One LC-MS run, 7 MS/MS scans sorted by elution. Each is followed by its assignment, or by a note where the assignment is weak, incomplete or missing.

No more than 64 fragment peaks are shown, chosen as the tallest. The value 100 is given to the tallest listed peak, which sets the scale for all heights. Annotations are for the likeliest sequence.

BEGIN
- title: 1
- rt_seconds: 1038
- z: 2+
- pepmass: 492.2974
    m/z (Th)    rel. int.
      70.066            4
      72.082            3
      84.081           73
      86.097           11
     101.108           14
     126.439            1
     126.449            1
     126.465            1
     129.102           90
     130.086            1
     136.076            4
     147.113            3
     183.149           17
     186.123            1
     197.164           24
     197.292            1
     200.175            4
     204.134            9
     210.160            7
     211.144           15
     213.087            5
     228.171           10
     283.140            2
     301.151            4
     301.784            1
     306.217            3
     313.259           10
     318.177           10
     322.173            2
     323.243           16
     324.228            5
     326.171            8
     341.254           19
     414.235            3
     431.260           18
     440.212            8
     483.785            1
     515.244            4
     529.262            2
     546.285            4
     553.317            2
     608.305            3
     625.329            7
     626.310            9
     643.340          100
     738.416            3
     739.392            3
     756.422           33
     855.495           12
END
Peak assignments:
147.113 → y1 +K
204.134 → y2 +G
318.177 → y3 +N
431.260 → y4 +L
546.285 → y5 +D
643.340 → y6 +P
322.173 → y6++
756.422 → y7 +I
855.495 → y8 +V
228.171 → b2 +KV
341.254 → b3 +I
129.102 → y1-H2O
130.086 → y1-NH3
186.123 → y2-H2O
301.151 → y3-NH3
414.235 → y4-NH3
529.262 → y5-NH3
625.329 → y6-H2O
626.310 → y6-NH3
738.416 → y7-H2O
739.392 → y7-NH3
210.160 → b2-H2O
211.144 → b2-NH3
323.243 → b3-H2O
324.228 → b3-NH3
101.108 → a1
200.175 → a2
313.259 → a3
483.785 → precursor-NH3++
213.087 → int. PD
326.171 → int. IPD
440.212 → int. PDLN
70.066 → imm P
72.082 → imm V
84.081 → imm K-NH3
86.097 → imm L/I
Interpretation: KVIPDLNGK
P(correct): 99%
Other possibilities: none
Molecular formula: C44H78N12O13 | Backbone bonds with an ion: 8 of 8 | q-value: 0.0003 | Source protein: Glyceraldehyde-3-phosphate dehydrogenase (GPD, Q8WZN0) | Observed mass: 982.580 Da

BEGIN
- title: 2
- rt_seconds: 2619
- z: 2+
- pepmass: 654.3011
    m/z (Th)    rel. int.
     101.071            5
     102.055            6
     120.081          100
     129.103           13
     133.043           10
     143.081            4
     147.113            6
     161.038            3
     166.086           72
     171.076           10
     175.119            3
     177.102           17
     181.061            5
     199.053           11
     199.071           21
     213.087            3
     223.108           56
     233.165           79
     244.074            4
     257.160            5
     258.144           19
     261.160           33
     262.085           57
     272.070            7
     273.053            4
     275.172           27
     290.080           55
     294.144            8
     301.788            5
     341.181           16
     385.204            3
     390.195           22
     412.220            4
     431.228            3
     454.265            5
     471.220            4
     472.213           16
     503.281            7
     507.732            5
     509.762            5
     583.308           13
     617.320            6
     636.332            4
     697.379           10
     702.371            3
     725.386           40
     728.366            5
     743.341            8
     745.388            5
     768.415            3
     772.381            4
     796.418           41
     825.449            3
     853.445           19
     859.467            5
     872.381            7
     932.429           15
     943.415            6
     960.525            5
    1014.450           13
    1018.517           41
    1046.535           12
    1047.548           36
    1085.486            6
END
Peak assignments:
166.086 → y1 +F
223.108 → y2 +G
294.144 → y3 +A
1018.517 → y10
509.762 → y10++
290.080 → b2 +C[Carbamidomethyl]E
743.341 → b6
872.381 → b7 +E
943.415 → b8 +A
472.213 → b8++
1014.450 → b9 +A
507.732 → b9++
1085.486 → b10 +A
272.070 → b2-H2O
133.043 → a1
262.085 → a2
143.081 → int. AA
213.087 → int. PD
341.181 → int. PDK
385.204 → int. IEAA
454.265 → int. PDKI
583.308 → int. PDKIE
102.055 → imm E
120.081 → imm F
Interpretation: C[Carbamidomethyl]EPDKIEAAAGF
P(correct): 99%
Other possibilities: none
Molecular formula: C56H86N14O20S | Backbone bonds with an ion: 7 of 11 | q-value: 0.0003 | Source protein: CFEM domain-containing protein (SMACR_08574, A0A8S8ZQJ8) | Observed mass: 1306.588 Da

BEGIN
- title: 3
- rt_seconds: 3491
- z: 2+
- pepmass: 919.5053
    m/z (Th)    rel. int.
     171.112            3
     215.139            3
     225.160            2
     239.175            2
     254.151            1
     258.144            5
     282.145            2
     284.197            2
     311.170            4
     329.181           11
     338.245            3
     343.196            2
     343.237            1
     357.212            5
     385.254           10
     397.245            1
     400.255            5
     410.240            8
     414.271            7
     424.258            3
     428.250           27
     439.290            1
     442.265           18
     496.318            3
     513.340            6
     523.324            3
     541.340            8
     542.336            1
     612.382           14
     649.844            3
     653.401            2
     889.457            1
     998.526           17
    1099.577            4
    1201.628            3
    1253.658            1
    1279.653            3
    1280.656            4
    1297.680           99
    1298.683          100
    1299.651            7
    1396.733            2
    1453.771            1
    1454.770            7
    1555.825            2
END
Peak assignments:
385.254 → y3 +PLR
612.382 → y6 +GAV
998.526 → y10
1099.577 → y11 +T
1297.680 → y13 +PT
1396.733 → y14 +V
171.112 → b2 +VA
284.197 → b3 +I
442.265 → b5 +TG
541.340 → b6 +V
1453.771 → b16
1279.653 → y13-H2O
1280.656 → y13-NH3
424.258 → b5-H2O
523.324 → b6-H2O
414.271 → a5
513.340 → a6
215.139 → int. IT
254.151 → int. GVP
258.144 → int. TGV
343.196 → int. AITG
1298.683 → y13 isotope
Interpretation: VAITGVPTTPSSN[Deamidated]GAVPLR
P(correct): 85%
Other possibilities: none
Molecular formula: C80H136N22O27 | Backbone bonds with an ion: 8 of 18 | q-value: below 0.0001 | Source protein: tyrosinase (SMACR_01459, A0A8S8ZTB1) | Observed mass: 1836.996 Da

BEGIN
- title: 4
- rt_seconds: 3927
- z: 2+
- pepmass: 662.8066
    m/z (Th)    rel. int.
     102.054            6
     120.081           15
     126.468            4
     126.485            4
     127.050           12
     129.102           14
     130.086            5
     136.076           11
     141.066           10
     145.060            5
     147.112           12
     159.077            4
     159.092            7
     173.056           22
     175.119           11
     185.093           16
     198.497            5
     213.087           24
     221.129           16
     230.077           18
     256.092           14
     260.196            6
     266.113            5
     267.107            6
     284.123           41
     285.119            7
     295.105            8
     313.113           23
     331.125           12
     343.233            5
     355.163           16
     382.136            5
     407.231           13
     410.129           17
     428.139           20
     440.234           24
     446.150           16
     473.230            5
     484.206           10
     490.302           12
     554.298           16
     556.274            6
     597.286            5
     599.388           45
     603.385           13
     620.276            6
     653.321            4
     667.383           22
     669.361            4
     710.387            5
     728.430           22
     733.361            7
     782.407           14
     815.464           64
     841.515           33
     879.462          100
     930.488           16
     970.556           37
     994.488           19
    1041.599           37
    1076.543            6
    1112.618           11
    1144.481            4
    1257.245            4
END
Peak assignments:
147.112 → y1 +K
260.196 → y2 +I
407.231 → y3 +M[Oxidation]
554.298 → y4 +F
667.383 → y5 +L
782.407 → y6 +D
879.462 → y7 +P
440.234 → y7++
994.488 → y8 +D
173.056 → b2 +N[Deamidated]G
230.077 → b3 +G
331.125 → b4 +T
446.150 → b5 +D
129.102 → y1-H2O
130.086 → y1-NH3
343.233 → y3-CH4SO
490.302 → y4-CH4SO
603.385 → y5-CH4SO
815.464 → y7-CH4SO
930.488 → y8-CH4SO
313.113 → b4-H2O
428.139 → b5-H2O
145.060 → a2
620.276 → int. PDLFM[Oxidation]
733.361 → int. PDLFM[Oxidation]I
120.081 → imm F
Interpretation: N[Deamidated]GGTDPDLFM[Oxidation]IK
P(correct): 99%
Other possibilities: none
Molecular formula: C57H89N13O21S | Backbone bonds with an ion: 10 of 11 | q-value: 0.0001 | Source protein: Conserved oligomeric Golgi complex subunit 3 (SMACR_03707, A0A8S9A035) | Observed mass: 1323.599 Da

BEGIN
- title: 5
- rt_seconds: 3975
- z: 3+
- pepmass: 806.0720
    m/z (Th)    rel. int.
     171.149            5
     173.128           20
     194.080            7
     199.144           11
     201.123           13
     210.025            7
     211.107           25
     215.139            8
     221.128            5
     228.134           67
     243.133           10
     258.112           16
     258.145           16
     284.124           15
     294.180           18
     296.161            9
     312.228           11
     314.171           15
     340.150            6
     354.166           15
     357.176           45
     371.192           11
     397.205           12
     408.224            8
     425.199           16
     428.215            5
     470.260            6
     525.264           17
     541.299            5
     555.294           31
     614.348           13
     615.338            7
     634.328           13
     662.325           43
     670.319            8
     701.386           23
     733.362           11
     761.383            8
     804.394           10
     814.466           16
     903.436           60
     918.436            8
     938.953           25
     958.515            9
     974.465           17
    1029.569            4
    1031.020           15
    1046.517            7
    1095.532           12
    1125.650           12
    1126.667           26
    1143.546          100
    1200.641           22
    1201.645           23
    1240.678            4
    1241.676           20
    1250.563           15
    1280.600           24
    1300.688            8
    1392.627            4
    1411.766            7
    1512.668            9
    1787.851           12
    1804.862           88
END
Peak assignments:
294.180 → y2 +FK
408.224 → y3 +N
555.294 → y4 +F
670.319 → y5 +D
918.436 → y7 +TF
1143.546 → y9 +PQ
1280.600 → y10 +H
761.383 → y12++ +LQ
1804.862 → y15 +PGE
228.134 → b2 +VQ
357.176 → b3 +E
470.260 → b4 +L
541.299 → b5 +A
1787.851 → y15-NH3
211.107 → b2-NH3
340.150 → b3-NH3
215.139 → int. EL-CO
243.133 → int. EL
284.124 → int. PGE
296.161 → int. ELA-H2O
314.171 → int. ELA
371.192 → int. QEL
397.205 → int. PGEL
428.215 → int. GELQ
525.264 → int. PGELQ
662.325 → int. PGELQH
Interpretation: VQELAAPGELQHPQTFDFNFK
P(correct): 99%
Other possibilities: none
Molecular formula: C111H162N28O33 | Backbone bonds with an ion: 13 of 20 | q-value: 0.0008 | Source protein: Vacuolar protein sorting-associated protein 26 (SMACR_04275, A0A8S9A579) | Observed mass: 2415.194 Da

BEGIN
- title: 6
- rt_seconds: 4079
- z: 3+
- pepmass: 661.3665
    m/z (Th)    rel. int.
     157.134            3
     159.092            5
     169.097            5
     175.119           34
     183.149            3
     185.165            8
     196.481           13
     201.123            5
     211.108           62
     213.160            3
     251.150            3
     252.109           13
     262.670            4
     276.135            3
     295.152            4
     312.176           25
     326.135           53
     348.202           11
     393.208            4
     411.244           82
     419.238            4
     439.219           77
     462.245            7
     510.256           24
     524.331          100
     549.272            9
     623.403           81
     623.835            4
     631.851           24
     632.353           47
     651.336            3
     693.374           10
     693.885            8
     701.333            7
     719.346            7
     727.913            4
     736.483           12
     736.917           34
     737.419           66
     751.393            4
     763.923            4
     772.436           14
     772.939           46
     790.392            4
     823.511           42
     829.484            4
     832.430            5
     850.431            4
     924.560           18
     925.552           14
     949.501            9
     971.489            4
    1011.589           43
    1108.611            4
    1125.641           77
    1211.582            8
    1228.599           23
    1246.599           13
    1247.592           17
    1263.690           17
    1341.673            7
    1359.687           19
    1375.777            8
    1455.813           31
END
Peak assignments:
175.119 → y1 +R
312.176 → y2 +H
411.244 → y3 +V
524.331 → y4 +I
262.670 → y4++
623.403 → y5 +V
736.483 → y6 +L
823.511 → y7 +S
924.560 → y8 +T
1011.589 → y9 +S
1125.641 → y10 +N
631.851 → y11++ +H
1375.777 → y12 +L
736.917 → y13++ +P
772.436 → y14++ +A
211.108 → b2 +LN[Ammonia-loss]
326.135 → b3 +D
439.219 → b4 +L
510.256 → b5 +A
971.489 → b9
1246.599 → b12 +STS
1359.687 → b13 +L
295.152 → y2-NH3
1108.611 → y10-NH3
1455.813 → y13-NH3
727.913 → y13-H2O++
763.923 → y14-NH3++
1228.599 → b12-H2O
1341.673 → b13-H2O
169.097 → int. AP
185.165 → int. LV-CO
201.123 → int. SL
213.160 → int. LV
251.150 → int. LH
252.109 → int. HN
348.202 → int. PLH
419.238 → int. APLH
462.245 → int. PLHN
1247.592 → b12 isotope
Interpretation: LN[Ammonia-loss]DLAPLHNSTSLVIVHR
P(correct): 75%
Other possibilities: none
Observed mass: 1981.078 Da

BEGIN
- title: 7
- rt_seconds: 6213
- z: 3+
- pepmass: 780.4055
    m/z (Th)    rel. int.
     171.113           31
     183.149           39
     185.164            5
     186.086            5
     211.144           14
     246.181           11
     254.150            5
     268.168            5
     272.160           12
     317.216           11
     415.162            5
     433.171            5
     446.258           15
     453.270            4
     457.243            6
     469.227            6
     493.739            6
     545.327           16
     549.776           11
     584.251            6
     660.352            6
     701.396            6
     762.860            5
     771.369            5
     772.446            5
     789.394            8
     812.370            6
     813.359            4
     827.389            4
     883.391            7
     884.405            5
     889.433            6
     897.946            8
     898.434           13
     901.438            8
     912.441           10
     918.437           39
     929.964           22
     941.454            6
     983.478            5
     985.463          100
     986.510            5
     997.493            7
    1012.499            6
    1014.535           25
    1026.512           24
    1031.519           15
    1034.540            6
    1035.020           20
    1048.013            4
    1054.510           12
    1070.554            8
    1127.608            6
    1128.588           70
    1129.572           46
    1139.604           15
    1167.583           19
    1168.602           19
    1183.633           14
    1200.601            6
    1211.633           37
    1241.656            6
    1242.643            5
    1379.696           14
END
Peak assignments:
246.181 → y2 +VK
317.216 → y3 +A
446.258 → y4 +E
545.327 → y5 +V
660.352 → y6 +D
789.394 → y7 +E
918.437 → y8 +E
1031.519 → y9 +L
1241.656 → y11 +LP
171.113 → b2 +GI
272.160 → b3 +T
985.463 → b10
1211.633 → b12 +IL
254.150 → b3-H2O
1183.633 → a12
183.149 → int. PL-CO
211.144 → int. PL
453.270 → int. LPLE
469.227 → int. PLEE
584.251 → int. PLEED
Interpretation: GITPLGPVPDILPLEEDVEAVK with a calcium ion in place of two protons (+37.947 Da); the site is not settled
P(correct): 90%
Other possibilities: none
Source protein: Glutathione S-transferase omega-like 2 (SMACR_01776, A0A8S9A670) | Observed mass: 2338.195 Da

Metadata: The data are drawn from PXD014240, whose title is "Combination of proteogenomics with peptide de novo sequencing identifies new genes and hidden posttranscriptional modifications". organism=Sordaria macrospora. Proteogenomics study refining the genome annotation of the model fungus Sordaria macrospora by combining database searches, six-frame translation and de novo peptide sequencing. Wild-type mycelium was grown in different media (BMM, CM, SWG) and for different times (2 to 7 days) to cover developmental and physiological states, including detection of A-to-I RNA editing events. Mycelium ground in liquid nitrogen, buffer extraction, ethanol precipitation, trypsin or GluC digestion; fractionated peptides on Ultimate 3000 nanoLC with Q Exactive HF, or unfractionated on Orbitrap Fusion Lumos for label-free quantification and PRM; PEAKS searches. The sample: strain: R19027 (wild type); genotype: wild type; genome: PRJNA391581; material: mycelium; time: 7 days; medium: BMM liquid medium; method: trypsin digestion, pH 8. Cleavage enzyme: trypsin.